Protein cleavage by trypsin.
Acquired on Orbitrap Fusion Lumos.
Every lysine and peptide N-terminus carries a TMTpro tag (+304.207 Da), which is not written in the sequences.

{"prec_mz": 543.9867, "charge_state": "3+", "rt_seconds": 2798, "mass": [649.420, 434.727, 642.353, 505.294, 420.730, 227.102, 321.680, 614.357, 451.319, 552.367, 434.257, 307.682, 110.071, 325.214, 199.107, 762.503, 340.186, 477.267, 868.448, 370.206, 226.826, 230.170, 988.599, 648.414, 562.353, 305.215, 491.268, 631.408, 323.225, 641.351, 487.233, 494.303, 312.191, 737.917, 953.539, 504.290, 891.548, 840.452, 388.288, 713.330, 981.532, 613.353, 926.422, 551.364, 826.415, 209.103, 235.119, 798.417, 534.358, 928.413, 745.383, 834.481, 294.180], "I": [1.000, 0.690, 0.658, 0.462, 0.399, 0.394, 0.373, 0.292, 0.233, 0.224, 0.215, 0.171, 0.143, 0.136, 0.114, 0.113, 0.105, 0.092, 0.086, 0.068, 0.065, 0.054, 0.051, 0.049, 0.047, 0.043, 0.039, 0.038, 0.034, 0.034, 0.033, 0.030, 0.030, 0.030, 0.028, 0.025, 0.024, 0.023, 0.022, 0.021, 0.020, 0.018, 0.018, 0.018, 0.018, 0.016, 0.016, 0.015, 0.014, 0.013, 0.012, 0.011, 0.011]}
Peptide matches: {"EAHPEIPTK": 0.99}
Mods: only the fixed ones | Calculated mass: 1628.9383 Da | Precursor error: -0.0 ppm | Share of listed intensity explained: 82% | Cleavages seen: 8 of 8 | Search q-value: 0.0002 | Order not shown by the fragments: none
Peak assignments:
110.071: immonium H
199.107: internal-PT
209.103: internal-AH
227.102: internal-PE
235.119: internal-HP
294.180: internal-IPT-H2O
305.215: cleaved tag
312.191: internal-IPT
321.680: b3(2+)
325.214: y3(2+)
340.186: internal-PEI
370.206: b4(2+)
434.257: b1
434.727: b5(2+)
451.319: y1
491.268: b6(2+)
505.294: b2
534.358: y2-H2O
552.367: y2
614.357: a3
631.408: y3-H2O
642.353: b3
649.420: y3
762.503: y4
840.452: a5
868.448: b5
891.548: y5
953.539: a6
981.532: b6
988.599: y6